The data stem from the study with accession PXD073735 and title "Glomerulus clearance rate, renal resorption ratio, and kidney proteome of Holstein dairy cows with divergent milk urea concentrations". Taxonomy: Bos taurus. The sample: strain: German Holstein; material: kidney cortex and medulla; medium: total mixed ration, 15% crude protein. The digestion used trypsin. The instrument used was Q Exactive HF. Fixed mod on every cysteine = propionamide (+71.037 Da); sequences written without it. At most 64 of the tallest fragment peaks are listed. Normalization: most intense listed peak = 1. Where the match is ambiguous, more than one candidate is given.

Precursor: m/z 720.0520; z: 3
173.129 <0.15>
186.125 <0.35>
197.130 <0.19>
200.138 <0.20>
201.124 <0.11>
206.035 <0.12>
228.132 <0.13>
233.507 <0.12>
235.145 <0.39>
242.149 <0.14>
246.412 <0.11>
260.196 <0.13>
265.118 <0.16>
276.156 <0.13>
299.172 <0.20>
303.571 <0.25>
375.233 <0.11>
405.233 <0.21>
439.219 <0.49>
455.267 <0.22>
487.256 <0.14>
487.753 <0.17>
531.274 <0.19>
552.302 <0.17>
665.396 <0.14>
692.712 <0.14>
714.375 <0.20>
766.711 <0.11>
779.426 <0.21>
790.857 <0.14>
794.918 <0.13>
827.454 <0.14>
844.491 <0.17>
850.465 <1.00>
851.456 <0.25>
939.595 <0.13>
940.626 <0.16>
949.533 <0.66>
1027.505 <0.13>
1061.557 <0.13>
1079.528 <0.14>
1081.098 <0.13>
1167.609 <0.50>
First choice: QIKPYTLM[Oxidation]SMVANLLYEK
Posterior probability: 85%
Competing matches: other - 15%
Theoretical neutral mass: 2157.1214 Da | Share of listed intensity explained: 60% | Backbone bonds with an ion: 11 of 17 | Source protein: Proteasome subunit beta type-3 (PSMB3, P33672) | Protein positions: 81-98
Interpreted peaks: 276.156 y2, 439.219 y3, 552.302 y4, 665.396 y5, 779.426 y6, 850.465 y7, 949.533 y8, 1167.609 y10, 714.375 y12++, 242.149 b2, 844.491 b7, 827.454 b7-NH3, 487.256 b8-H2O++, 487.753 b8-NH3++, 531.274 b9-NH3++, 794.918 b14-H2O++, 851.456 b15-H2O++, 200.138 internal-NL-CO, 228.132 internal-NL, 265.118 internal-YT, 299.172 internal-ANL